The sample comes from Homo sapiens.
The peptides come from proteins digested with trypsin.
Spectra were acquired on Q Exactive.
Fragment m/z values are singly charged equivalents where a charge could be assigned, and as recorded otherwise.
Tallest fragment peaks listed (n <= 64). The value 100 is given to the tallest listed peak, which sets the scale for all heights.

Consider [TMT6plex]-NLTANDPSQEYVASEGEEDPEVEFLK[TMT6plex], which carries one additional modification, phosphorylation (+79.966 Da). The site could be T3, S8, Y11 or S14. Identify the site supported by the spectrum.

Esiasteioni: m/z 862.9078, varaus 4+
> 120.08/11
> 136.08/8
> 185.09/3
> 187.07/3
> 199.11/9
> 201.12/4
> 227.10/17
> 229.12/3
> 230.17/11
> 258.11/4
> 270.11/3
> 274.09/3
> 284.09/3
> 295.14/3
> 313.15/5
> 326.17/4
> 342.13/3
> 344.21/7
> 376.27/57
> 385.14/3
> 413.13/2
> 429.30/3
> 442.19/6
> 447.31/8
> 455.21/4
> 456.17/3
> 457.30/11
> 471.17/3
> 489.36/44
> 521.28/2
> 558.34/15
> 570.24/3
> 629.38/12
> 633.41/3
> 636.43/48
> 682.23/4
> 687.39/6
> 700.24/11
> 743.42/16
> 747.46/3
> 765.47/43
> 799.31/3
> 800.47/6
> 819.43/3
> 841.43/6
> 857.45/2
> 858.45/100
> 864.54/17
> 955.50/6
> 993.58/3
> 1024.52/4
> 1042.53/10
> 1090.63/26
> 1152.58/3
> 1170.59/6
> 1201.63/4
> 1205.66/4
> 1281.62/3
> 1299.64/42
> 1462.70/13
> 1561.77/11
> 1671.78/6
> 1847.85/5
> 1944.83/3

The modification resides on S14; written in full, [TMT6plex]-NLTANDPSQEYVAS[Phospho]EGEEDPEVEFLK[TMT6plex]. With the modification on S14 there is a fit to b11+ at 1462.70 and b12+ at 1561.77; with it on Y11 there is not. The fragment evidence, b10+ at 1299.64, b11+ at 1462.70 and b12+ at 1561.77, agrees with S14 but not with S8. The observation of b5+ at 743.42, b6+ at 858.45 and b10+ at 1299.64 is consistent with S14 and inconsistent with T3.

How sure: very strong, 99%
Peak labels:
  858.45 b6+
  376.27 y1+
  636.43 y3+
  489.36 y2+
  765.47 y4+
  1299.64 b10+
  1090.63 y7+
  227.10 internal-PE
  864.54 y5+
  743.42 b5+
  558.34 b3+
  1462.70 b11+
  629.38 b4+
  1561.77 b12+
  120.08 immonium F
  230.17 tag ion
  457.30 b2+
  1042.53 b8+
  199.11 internal-PE-CO
  136.08 immonium Y
  344.21 b1+
  955.50 b7+
  841.43 b6-NH3+
  1170.59 b9+
  442.19 internal-PSQE
  313.15 internal-PSQ
  455.21 internal-PEVE
  1024.52 b8-H2O+
  326.17 internal-PEV
  258.11 internal-QE
  201.12 internal-EV-CO
  1205.66 y8+
  187.07 internal-EG
  342.13 internal-EDP
  471.17 internal-EEDP
  993.58 y6+
  229.12 internal-EV
  429.30 a2+
  1281.62 b10-H2O+
  1152.58 b9-H2O+
  185.09 internal-PS
  295.14 internal-PSQ-H2O
  747.46 y4-H2O+